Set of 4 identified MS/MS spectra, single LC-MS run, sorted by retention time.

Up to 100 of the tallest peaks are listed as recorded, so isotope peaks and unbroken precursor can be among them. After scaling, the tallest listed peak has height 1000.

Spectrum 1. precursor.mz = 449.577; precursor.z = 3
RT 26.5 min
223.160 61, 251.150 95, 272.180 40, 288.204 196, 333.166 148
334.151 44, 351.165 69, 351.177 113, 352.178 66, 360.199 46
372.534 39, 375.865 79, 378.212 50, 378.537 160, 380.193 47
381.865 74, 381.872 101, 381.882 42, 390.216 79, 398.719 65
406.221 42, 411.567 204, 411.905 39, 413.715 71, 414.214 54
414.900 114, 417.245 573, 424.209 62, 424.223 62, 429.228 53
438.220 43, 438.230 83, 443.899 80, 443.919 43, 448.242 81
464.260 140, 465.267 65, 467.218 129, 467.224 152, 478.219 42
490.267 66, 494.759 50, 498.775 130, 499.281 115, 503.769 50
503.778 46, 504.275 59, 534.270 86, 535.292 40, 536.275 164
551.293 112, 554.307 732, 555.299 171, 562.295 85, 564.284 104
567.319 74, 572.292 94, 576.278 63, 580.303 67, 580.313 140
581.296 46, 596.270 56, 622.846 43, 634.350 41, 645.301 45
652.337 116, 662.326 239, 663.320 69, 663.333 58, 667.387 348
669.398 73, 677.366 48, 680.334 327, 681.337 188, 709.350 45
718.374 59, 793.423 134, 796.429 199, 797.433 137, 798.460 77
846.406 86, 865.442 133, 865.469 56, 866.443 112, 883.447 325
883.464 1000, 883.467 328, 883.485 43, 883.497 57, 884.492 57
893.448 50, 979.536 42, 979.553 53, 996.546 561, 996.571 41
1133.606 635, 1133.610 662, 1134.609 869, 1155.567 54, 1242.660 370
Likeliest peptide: NVHLSEIHELR (0.99)
Interpreted peaks:
251.15: int(HL)
288.20: y2
333.17: b3-H2O
334.15: b3-NH3
351.18: b3
378.54: y9^3
380.19: int(EIH)
398.72: y6^2
417.25: y3
443.90: p-NH3^3
464.26: b4
465.27: b4 13C
467.22: int(HLSE)
490.27: y8-NH3^2
498.78: y8^2
499.28: y8^2 13C
534.27: b5-NH3
551.29: b5
554.31: y4
652.34: a6
662.33: b6-H2O
663.33: b6-H2O 13C
667.39: y5
680.33: b6
681.34: b6 13C
793.42: b7
796.43: y6
797.43: y6 13C
883.46: y7
996.55: y8
1133.61: y9
1134.61: y9 13C

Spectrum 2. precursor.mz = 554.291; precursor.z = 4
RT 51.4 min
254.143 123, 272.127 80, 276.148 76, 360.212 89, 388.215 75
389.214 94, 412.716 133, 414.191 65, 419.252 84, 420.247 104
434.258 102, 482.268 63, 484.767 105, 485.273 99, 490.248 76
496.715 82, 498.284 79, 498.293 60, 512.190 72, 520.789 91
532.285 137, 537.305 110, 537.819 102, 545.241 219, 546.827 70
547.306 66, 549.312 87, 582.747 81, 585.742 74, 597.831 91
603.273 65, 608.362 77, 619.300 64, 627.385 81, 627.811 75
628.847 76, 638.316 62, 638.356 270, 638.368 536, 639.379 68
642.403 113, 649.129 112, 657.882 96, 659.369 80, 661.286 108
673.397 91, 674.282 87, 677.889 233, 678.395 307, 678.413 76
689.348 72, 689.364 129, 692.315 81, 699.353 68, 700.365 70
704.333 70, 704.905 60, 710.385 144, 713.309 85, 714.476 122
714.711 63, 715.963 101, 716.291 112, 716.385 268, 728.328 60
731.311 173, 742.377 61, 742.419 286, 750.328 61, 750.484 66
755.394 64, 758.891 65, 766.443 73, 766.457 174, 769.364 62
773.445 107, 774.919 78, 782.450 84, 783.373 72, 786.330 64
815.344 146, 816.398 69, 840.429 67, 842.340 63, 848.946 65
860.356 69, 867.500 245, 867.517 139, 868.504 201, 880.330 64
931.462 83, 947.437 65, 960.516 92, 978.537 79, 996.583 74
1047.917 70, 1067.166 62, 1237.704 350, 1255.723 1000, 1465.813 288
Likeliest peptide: ANLDMWEVFIQTKPGLSHK (0.99)
Interpreted peaks:
414.19: b4
419.25: y11^3
434.26: y8^2
498.28: y9^2
545.24: b5
638.37: y6
677.89: y12^2
678.40: y12^2 13C
713.31: b6-H2O
731.31: b6
742.42: y13^2
766.46: y7
842.34: b7-H2O
860.36: b7
867.50: y8
868.50: y8 13C
978.54: y9-NH3
1237.70: y11-H2O
1255.72: y11
1465.81: y13-H2O

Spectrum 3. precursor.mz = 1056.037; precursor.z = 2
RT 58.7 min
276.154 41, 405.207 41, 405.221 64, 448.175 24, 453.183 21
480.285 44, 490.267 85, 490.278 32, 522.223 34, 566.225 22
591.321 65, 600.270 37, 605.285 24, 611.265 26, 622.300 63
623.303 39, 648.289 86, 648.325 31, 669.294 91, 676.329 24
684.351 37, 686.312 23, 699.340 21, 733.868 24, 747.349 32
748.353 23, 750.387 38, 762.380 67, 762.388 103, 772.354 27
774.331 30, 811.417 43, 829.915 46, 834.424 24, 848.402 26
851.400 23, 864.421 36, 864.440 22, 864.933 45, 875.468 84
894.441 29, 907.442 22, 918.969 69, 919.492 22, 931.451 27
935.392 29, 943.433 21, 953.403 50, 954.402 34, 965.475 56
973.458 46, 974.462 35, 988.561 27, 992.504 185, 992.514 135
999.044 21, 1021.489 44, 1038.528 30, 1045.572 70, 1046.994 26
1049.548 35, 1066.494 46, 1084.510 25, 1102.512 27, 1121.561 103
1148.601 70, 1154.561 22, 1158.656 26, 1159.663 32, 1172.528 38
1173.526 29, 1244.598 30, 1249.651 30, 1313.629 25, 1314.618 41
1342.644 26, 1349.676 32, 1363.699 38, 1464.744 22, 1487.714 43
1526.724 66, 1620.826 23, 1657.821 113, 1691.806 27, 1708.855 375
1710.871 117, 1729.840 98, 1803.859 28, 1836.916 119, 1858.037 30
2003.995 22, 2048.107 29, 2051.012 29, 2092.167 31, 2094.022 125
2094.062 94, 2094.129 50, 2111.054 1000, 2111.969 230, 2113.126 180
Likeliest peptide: M(ox)SNVYDNILGLIGNTPM(ox)VK (0.90)
Interpreted peaks:
490.27: y4
591.32: y5
762.38: y7
875.47: y8
935.39: b8-H2O
953.40: b8
954.40: b8 13C
988.56: y9
1045.57: y10
1066.49: b9
1158.66: y11
1159.66: y11 13C
1349.68: b12
2111.05: p

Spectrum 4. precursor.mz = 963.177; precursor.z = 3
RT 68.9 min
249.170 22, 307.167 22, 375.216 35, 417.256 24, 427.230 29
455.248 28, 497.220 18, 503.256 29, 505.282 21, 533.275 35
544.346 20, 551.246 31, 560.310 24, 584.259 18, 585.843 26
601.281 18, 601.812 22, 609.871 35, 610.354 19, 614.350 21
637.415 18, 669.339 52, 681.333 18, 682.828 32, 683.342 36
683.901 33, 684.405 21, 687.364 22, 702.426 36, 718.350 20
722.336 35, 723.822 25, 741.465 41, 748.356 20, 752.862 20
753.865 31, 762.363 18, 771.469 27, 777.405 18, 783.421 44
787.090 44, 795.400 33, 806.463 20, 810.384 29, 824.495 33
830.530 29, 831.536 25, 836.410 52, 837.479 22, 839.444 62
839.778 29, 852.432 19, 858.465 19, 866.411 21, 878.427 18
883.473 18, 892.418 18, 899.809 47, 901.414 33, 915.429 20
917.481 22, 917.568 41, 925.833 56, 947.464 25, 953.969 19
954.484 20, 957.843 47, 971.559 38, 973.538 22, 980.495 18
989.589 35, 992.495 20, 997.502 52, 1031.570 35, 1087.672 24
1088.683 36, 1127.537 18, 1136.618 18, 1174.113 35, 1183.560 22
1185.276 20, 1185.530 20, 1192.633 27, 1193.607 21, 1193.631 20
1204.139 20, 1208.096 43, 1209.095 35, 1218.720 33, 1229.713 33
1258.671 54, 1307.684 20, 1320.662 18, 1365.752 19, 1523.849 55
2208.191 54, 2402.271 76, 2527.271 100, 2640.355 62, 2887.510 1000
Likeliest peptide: DSGIIGHFGLGFYSAFMVASKVEIITK (0.99)
Interpreted peaks:
544.35: y10^2
609.87: y11^2
682.83: b13^2
702.43: y6
752.86: b15-H2O^2
830.53: y7
831.54: y7 13C
866.41: b9-H2O
917.48: y16^2
917.57: y8
971.56: y9-NH3
997.50: b10
1087.67: y10
1192.63: y22-H2O^2
1218.72: y11
1320.66: b25^2
1523.85: y14
2208.19: y20
2402.27: y22
2527.27: b24
2640.36: b25
2887.51: p

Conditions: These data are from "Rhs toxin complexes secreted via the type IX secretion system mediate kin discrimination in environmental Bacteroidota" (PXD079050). Organism of origin: Chryseobacterium nematophagum. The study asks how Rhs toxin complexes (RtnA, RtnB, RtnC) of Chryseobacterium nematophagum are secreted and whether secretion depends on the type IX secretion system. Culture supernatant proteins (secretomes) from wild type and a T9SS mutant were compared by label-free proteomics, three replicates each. Conditions of this sample: material: culture supernatant (secreted proteins); time: overnight culture; extract: TCA precipitation. Digestion of the proteins employed trypsin. Instrument for these spectra: timsTOF HT.